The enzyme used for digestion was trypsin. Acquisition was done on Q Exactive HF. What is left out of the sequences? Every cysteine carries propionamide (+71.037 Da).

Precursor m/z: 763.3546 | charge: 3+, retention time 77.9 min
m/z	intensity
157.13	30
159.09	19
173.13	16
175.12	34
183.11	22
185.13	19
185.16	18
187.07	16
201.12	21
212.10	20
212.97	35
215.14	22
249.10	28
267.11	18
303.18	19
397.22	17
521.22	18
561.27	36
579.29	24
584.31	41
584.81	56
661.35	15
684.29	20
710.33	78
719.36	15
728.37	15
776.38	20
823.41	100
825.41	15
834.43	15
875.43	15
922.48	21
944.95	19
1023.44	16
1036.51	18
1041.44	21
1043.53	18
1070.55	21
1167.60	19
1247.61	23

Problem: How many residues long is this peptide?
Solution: Number of residues: 18.

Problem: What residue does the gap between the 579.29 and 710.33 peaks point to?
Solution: The gap equals 131.04 and corresponds to methionine (M), which has a residue mass of 131.04.

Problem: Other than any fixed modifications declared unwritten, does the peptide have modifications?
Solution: Modifications to report: none.

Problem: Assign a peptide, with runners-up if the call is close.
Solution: EHDFFHLDPNNVIMFEQR
Match probability: 99%

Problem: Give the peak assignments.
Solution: 175.12 y1; 212.10 int(PN); 249.10 b2-H2O; 267.11 b2; 303.18 y2; 521.22 b8^2; 561.27 y4-H2O; 579.29 y4; 710.33 y5; 823.41 y6; 922.48 y7; 944.95 y15-H2O^2; 1023.44 b8-H2O; 1036.51 y8; 1041.44 b8; 1247.61 y10